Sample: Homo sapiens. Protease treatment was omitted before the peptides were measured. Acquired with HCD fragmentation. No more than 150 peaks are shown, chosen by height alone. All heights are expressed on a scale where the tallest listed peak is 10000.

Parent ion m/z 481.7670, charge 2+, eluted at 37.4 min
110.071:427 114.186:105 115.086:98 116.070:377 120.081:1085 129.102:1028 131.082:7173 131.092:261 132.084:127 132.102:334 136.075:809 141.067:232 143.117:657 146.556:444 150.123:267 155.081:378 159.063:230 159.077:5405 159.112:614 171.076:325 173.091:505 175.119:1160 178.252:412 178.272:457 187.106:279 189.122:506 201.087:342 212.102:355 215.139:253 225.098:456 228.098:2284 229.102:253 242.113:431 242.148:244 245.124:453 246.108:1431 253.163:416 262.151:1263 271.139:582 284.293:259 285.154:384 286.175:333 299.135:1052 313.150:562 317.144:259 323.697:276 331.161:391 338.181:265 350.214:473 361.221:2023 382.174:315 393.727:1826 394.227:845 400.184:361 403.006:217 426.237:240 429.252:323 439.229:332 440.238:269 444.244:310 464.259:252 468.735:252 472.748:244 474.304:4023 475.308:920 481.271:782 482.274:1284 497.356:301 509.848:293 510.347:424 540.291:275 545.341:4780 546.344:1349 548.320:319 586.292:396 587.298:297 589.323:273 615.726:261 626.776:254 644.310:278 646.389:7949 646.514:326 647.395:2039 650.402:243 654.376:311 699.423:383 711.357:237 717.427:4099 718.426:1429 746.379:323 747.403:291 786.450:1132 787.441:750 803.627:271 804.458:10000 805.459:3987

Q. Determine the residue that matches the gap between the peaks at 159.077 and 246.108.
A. The step is 87.031; serine (S) has residue mass 87.032 and matches it.

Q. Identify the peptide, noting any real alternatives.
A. SASATALVSR
Reliability: 0.99

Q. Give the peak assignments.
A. 175.12 -> y1; 262.15 -> y2; 361.22 -> y3; 474.30 -> y4; 545.34 -> y5; 646.39 -> y6; 323.70 -> y6++; 717.43 -> y7; 804.46 -> y8; 159.08 -> b2; 246.11 -> b3; 317.14 -> b4; 245.12 -> y2-NH3; 350.21 -> y7-H2O++; 786.45 -> y8-H2O; 393.73 -> y8-H2O++; 141.07 -> b2-H2O; 228.10 -> b3-H2O; 299.14 -> b4-H2O; 400.18 -> b5-H2O; 131.08 -> a2; 155.08 -> int(AT-H2O); 173.09 -> int(AT); 286.18 -> int(TAL); 331.16 -> int(ASAT); 132.08 -> a2 iso1; 229.10 -> b3-H2O iso1; 394.23 -> y8-H2O++ iso1; 475.31 -> y4 iso1; 546.34 -> y5 iso1; 647.40 -> y6 iso1; 718.43 -> y7 iso1; 805.46 -> y8 iso1

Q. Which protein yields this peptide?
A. Transcriptional repressor p66-alpha (GATAD2A, Q86YP4), residues 554 to 563.

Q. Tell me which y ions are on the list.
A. y1, y2, y3, y4, y5, y6, y7 and y8.